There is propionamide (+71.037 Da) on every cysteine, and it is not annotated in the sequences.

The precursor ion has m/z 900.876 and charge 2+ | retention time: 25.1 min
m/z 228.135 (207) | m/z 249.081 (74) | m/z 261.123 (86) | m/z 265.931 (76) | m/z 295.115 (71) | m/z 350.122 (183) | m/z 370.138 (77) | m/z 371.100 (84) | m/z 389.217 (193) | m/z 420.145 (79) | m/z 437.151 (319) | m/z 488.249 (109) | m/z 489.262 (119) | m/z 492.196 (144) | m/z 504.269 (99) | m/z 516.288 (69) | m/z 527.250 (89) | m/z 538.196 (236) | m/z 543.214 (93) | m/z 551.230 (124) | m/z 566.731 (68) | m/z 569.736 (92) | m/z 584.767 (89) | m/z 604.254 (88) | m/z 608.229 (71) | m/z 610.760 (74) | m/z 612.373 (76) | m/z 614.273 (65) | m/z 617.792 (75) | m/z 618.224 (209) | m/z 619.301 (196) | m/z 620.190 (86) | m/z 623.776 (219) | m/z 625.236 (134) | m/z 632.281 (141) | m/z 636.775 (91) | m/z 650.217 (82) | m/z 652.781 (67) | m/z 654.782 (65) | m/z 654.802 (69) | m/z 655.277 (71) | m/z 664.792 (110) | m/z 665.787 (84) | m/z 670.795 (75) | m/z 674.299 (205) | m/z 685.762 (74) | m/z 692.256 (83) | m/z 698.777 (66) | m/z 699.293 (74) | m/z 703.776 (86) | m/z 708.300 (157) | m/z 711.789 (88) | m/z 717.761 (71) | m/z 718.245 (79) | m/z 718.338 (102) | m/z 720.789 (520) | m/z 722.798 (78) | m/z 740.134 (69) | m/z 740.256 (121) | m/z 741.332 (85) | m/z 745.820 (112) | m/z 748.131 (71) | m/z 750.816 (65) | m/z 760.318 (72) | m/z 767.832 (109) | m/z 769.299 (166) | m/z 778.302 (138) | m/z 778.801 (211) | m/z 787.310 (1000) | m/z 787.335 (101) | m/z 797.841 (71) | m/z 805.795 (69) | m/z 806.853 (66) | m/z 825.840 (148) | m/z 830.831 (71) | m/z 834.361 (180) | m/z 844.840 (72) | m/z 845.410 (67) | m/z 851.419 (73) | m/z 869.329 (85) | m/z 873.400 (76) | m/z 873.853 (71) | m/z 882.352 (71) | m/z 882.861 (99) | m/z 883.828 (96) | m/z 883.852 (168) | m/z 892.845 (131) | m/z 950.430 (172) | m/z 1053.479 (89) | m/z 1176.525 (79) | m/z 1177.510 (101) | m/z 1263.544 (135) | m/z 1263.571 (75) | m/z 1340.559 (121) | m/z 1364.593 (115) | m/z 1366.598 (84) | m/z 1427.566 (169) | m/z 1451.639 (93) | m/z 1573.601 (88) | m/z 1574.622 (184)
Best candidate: LNPYKNDDTDSTSTDD
P(correct): 99%
Chemical formula: C72H109N19O35
Theoretical neutral mass: 1799.7333 Da
Matched intensity: 37%
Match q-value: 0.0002
Source protein: Protein phosphatase 1A (PPM1A, P35813)
Measured neutral mass: 1799.737 Da
Specificity: one end was not made by the enzyme
Order not shown by the fragments: L1-N2, P3-Y4, K5-D7, D8-T9, T14-D15
Matched peaks: 787.31 = y14(2+), 437.15 = y4, 538.20 = y5, 623.78 = b11-NH3(2+), 778.80 = y14-NH3(2+), 228.14 = b2, 674.30 = b12-NH3(2+), 389.22 = PYK internal, 350.12 = y3, 834.36 = b15(2+), 825.84 = b15-NH3(2+), 632.28 = b11(2+), 778.30 = y14-H2O(2+), 1263.54 = b11, 625.24 = y6, 740.26 = y7, 1364.59 = b12, 488.25 = b4, 767.83 = b14-H2O(2+), 1451.64 = b13, 1573.60 = y14, 1176.53 = b10, 845.41 = b7

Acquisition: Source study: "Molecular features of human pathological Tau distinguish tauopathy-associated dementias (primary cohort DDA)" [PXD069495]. Sample from Homo sapiens. Sample details: material: cerebral cortex; clinical group: Alzheimer disease; extract: sarkosyl-insoluble fraction. The protease here was trypsin. What were the spectra measured on? timsTOF Pro.